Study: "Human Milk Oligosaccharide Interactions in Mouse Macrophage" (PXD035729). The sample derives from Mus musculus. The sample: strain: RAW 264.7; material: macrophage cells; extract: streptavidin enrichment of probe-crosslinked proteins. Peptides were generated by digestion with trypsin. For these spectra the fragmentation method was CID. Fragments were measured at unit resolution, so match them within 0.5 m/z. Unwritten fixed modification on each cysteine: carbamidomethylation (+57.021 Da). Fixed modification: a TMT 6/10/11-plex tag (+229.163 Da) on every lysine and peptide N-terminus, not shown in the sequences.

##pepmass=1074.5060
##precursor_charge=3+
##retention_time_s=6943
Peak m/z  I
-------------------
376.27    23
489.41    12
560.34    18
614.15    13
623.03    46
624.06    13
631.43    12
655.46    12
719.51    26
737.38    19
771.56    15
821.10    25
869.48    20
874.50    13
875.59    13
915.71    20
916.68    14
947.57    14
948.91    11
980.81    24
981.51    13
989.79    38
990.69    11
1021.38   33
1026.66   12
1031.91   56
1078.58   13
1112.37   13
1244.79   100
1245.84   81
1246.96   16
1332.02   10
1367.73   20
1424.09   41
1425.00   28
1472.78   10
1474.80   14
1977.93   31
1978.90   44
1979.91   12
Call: MTEQPMM[Oxidation]CAYCVTEPSAGSDVAAIK
Confidence in the match: moderate, 65%
Other possibilities: MTEQPM[Oxidation]MCAYCVTEPSAGSDVAAIK [very low, 20%]; something else [very low, 15%]
Source protein: Medium-chain specific acyl-CoA dehydrogenase, mitochondrial (Acadm, P45952)
Protein positions: 149-173
Assigned peaks for the first candidate: 376.27 y1 | 489.41 y2 | 560.34 y3 | 623.03 y11(2+) | 631.43 y4 | 719.51 b4 | 874.50 b12(2+) | 915.71 y7-NH3 | 916.68 y7-NH3 isotope | 947.57 b6 | 948.91 y16(2+) | 980.81 b14-H2O(2+) | 989.79 y8 or b14(2+) | 1244.79 y11 | 1245.84 y11 isotope | 1332.02 b22(2+) | 1424.09 b24(2+) | 1474.80 y13 | 1977.93 b14 | 1978.90 b14 isotope